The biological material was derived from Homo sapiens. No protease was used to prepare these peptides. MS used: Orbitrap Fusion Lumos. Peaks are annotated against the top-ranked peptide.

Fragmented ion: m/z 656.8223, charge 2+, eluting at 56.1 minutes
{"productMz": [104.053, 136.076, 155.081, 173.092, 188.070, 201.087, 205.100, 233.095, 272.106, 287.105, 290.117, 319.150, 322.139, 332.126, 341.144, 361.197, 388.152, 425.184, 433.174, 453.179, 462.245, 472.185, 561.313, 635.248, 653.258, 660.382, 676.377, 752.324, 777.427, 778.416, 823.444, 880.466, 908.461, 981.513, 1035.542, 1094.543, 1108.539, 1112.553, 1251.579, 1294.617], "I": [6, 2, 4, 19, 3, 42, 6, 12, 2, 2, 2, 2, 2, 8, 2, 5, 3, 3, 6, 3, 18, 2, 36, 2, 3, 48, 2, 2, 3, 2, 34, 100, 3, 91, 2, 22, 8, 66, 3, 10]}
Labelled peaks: 205.100: y1 +W | 361.197: y2 +R | 462.245: y3 +T | 561.313: y4 +V | 660.382: y5 +V | 823.444: y6 +Y | 880.466: y7 +G | 981.513: y8 +T | 1112.553: y9 +M | 201.087: b2 +AE | 332.126: b3 +M | 433.174: b4 +T | 653.258: b6 +GY | 752.324: b7 +V | 1108.539: b10 +VTR | 1094.543: y9-H2O | 472.185: b5-H2O | 635.248: b6-H2O | 173.092: a2 | 233.095: MT internal | 272.106: MTG-H2O internal | 290.117: MTG internal | 322.139: TGY internal | 453.179: MTGY internal | 104.053: imm. M | 136.076: imm. Y
What it could be:
#1 AEMTGYVVTRW (prob. 99%)
Modified residues: none | Precursor mass error: +1.4 ppm | Cleavages seen: 9 of 10 | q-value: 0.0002 | Observed mass: 1311.630 Da